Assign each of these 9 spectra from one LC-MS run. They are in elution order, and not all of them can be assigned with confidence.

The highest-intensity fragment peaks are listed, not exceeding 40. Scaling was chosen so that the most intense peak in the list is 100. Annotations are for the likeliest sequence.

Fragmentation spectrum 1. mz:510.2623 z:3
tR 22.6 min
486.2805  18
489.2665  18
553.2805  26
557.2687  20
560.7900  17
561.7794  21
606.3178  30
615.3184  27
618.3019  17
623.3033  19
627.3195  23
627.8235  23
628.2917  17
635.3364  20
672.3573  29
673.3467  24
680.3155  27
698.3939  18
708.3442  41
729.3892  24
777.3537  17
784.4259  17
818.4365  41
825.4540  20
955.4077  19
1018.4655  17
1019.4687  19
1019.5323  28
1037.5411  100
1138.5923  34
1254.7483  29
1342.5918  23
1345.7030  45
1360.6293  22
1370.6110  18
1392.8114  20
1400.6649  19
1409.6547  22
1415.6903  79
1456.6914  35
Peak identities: -
Peptide call: unassigned

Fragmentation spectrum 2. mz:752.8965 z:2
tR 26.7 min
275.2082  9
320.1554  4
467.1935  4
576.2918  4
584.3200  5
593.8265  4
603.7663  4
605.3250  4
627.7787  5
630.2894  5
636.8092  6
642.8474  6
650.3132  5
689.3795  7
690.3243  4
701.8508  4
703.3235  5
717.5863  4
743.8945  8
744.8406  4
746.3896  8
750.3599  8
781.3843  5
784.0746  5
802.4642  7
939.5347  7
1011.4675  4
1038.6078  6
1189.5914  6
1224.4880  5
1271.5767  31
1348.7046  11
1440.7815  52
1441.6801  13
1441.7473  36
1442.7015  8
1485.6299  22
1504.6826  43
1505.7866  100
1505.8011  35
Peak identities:
ion	m/z
y11	1348.7046
y2	275.2082
parent-H2O 2+	743.8945
y6	689.3795
y8	939.5347
y7	802.4642
y9	1038.6078
b6	703.3235
y10-H2O 2+	584.3200
b4	467.1935
y5	576.2918
b3	320.1554
Peptide call: GVYM[+15.9949]VHIIQ[+0.9840]GDKK (very likely, 85%)
Matched intensity: 15%
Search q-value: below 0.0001

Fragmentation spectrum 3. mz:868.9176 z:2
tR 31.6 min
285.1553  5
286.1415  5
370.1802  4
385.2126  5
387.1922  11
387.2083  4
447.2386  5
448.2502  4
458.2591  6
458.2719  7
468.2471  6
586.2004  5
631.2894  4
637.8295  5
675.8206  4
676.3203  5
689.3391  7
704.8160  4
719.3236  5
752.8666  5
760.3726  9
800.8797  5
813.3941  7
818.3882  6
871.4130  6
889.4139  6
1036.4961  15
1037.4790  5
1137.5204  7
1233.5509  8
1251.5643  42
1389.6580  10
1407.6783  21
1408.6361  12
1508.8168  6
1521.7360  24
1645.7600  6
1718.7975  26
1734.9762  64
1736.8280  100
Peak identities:
ion	m/z
parent	1736.8280
y10	1251.5643
y12	1407.6783
y8	1036.4961
b4	387.1922
y12-H2O	1389.6580
y6	760.3726
y10-H2O	1233.5509
y5	689.3391
y9	1137.5204
y14 2+	818.3882
y7-H2O	871.4130
y7	889.4139
b5-H2O	468.2471
y11 2+ iso1	676.3203
N[+0.9840]LG internal	286.1415
y3	447.2386
y11 2+	675.8206
Peptide call: TN[+0.9840]LGVNTFEANQYHK (long shot, 35%)

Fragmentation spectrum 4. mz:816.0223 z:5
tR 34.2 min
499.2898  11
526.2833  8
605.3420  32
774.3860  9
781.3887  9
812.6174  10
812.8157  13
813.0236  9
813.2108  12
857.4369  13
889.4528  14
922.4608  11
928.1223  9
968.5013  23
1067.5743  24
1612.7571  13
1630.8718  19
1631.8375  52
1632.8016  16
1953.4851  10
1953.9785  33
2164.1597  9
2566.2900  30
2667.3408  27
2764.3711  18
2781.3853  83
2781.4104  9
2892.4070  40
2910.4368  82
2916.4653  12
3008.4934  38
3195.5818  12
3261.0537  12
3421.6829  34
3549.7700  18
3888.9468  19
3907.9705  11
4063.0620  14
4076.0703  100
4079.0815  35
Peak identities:
ion	m/z
parent	4076.0703
y25	2781.3853
y26	2910.4368
y26-H2O	2892.4070
y31	3421.6829
y35 2+ iso1	1953.9785
y5	605.3420
y23	2566.2900
y24	2667.3408
b10	1067.5743
b9	968.5013
y35-NH3	3888.9468
y32	3549.7700
y25-NH3	2764.3711
parent-NH3 5+ iso1	812.8157
y29	3195.5818
parent-NH3 5+	812.6174
y35 2+	1953.4851
parent-NH3 5+ iso2	813.0236
y19	2164.1597
Peptide call: AVENIKPESVVENTN[+0.9840]ETGKIYRVPGDQTESGKPYIGR (long shot, 20%); AVENIKPESVVENTNETGKIYRVPGDQ[+0.9840]TESGKPYIGR (long shot, 10%)

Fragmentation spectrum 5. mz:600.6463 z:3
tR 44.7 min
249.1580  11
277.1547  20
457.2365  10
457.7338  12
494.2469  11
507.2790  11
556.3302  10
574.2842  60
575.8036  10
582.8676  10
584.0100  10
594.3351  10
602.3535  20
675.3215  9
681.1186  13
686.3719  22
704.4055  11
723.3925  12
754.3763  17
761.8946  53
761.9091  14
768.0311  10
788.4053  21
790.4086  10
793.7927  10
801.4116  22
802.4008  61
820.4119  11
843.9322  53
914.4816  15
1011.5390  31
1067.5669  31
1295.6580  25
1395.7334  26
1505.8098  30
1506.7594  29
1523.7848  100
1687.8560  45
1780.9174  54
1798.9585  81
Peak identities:
ion	m/z
y9	1011.5390
y11	1295.6580
y6	686.3719
y7	801.4116
b6	788.4053
b2	277.1547
y8	914.4816
y13 2+	761.9091
a2	249.1580
Peptide call: IYQVHFPIDISNQPK with an M+1 precursor (very likely, 85%)
Matched intensity: 18%

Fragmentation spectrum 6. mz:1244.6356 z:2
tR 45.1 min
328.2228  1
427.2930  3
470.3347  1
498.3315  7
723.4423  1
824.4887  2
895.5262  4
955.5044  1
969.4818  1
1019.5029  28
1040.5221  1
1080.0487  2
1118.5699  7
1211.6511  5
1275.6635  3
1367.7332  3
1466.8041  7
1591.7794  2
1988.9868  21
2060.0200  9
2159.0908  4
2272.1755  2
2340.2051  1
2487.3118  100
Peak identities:
ion	m/z
y19	2060.0200
y20	2159.0908
y21	2272.1755
y20 2+	1080.0487
b22	2340.2051
Peptide call: TLIVTSSEGVGYQYVSDQELGIK with an M+2 precursor (toss-up, 60%)

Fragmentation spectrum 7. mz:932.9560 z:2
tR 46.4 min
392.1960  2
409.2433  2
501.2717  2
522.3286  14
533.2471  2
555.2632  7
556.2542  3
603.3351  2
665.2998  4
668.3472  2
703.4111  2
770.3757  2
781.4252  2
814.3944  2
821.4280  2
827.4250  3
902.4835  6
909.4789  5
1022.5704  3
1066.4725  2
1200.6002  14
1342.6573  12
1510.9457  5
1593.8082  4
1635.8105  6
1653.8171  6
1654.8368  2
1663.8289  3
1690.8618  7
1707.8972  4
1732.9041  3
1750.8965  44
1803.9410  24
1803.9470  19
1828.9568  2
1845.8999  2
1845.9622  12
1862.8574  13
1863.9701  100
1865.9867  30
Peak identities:
ion	m/z
y14	1750.8965
y4	555.2632
y7	909.4789
y8	1022.5704
y5	668.3472
y6	781.4252
y3	392.1960
b9-H2O	1066.4725
Peptide call: NLNQ[+0.9840]NEEIQLIYNMK (long shot, 30%); NLN[+0.9840]QNEEIQLIYNMK (long shot, 30%); NLNQN[+0.9840]EEIQLIYNMK (long shot, 20%); N[+0.9840]LNQNEEIQLIYNMK (long shot, 15%)

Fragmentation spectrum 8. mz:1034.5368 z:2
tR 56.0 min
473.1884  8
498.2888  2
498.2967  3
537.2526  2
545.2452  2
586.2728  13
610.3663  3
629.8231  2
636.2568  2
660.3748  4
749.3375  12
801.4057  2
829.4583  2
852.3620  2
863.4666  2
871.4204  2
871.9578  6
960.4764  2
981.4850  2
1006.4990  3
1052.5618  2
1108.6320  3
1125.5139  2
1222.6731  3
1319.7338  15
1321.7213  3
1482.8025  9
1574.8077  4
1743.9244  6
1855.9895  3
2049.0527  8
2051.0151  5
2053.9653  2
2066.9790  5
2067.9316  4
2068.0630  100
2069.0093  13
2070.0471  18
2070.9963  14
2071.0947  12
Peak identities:
ion	m/z
parent	2068.0630
y12	1319.7338
b5	586.2728
b6	749.3375
y13	1482.8025
b4	473.1884
y12 2+	660.3748
y4	498.2967
y10	1108.6320
y11	1222.6731
Peptide call: DDIQ[+0.9840]LYPNPVSDVLHITK (very likely, 85%)
Matched intensity: 55%
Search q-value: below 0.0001

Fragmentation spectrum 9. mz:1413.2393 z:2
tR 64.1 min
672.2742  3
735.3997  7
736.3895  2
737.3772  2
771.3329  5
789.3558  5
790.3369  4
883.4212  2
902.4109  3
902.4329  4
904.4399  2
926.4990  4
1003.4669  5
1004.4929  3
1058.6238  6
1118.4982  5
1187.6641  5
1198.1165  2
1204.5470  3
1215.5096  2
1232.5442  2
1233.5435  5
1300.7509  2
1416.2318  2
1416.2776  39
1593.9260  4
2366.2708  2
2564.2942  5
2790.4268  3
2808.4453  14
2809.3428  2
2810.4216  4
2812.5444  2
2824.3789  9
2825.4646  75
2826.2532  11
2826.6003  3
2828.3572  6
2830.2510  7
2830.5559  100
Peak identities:
ion	m/z
parent	2825.4646
y6	735.3997
y9	1058.6238
b7-H2O	771.3329
b23-H2O	2564.2942
b7	789.3558
b10	1118.4982
y10	1187.6641
b9	1003.4669
y14	1593.9260
b8	902.4329
b6-H2O	672.2742
a11	1204.5470
b11-NH3	1215.5096
b11	1232.5442
y11	1300.7509
y21	2366.2708
Peptide call: DC[+57.0215]LAETVITN[+0.9840]NPPVIEPLINYTIPK (very likely, 85%)
Matched intensity: 38%
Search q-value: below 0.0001

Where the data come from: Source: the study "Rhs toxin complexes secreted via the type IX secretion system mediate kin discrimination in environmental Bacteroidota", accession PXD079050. Sample species: Chryseobacterium nematophagum. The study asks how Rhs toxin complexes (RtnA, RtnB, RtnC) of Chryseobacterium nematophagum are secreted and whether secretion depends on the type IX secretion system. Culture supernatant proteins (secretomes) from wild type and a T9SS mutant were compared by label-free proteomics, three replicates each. Conditions of this sample: material: culture supernatant (secreted proteins); genotype: wild type; time: overnight culture; extract: TCA precipitation. The peptides result from digestion with trypsin. MS used: timsTOF HT.